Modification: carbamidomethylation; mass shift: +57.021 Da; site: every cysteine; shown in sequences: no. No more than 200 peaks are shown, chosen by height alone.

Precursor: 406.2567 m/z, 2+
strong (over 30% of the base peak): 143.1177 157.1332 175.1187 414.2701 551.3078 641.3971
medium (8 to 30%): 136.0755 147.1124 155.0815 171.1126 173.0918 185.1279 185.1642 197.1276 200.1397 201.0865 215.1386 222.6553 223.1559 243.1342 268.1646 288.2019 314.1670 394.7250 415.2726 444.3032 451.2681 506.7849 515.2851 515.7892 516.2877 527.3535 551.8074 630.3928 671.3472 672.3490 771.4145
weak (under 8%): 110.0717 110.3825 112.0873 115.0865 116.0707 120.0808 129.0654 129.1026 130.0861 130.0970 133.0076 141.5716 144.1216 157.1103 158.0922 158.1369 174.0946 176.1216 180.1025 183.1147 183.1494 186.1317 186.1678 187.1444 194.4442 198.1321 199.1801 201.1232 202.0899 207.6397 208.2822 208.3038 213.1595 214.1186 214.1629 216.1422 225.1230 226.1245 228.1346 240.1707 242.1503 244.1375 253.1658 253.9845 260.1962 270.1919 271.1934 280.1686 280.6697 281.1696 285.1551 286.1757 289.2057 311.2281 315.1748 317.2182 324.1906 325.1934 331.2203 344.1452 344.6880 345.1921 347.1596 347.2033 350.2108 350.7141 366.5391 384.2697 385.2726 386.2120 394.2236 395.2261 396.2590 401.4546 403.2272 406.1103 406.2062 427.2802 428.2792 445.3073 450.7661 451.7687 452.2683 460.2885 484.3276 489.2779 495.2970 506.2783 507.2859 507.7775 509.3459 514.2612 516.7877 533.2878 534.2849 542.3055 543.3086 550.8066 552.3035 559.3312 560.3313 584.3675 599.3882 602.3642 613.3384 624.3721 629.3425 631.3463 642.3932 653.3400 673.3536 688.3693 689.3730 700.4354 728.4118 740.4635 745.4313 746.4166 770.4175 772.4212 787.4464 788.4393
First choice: AVNIPGIK
Confidence in the match: low, 50%
Other possibilities: AVNIPGLK (low, 50%)
The I/L forms fit the peaks equally well.
Precursor neutral mass: 810.499 Da
Annotated peaks (first sequence): {"129.1026": "y1-18", "130.0861": "y1-17", "143.1177": "a2", "144.1216": "a2 iso1", "147.1124": "y1", "171.1126": "b2", "207.6397": "y4^2+", "260.1962": "y2", "268.1646": "int(IPG)", "285.1551": "b3", "317.2182": "y3", "396.2590": "y4-18", "414.2701": "y4", "415.2726": "y4 iso1", "527.3535": "y5", "624.3721": "y6-17", "641.3971": "y6", "740.4635": "y7"}

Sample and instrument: Proteins were subjected to digestion with trypsin. Fragmentation: HCD; instrument: Q Exactive.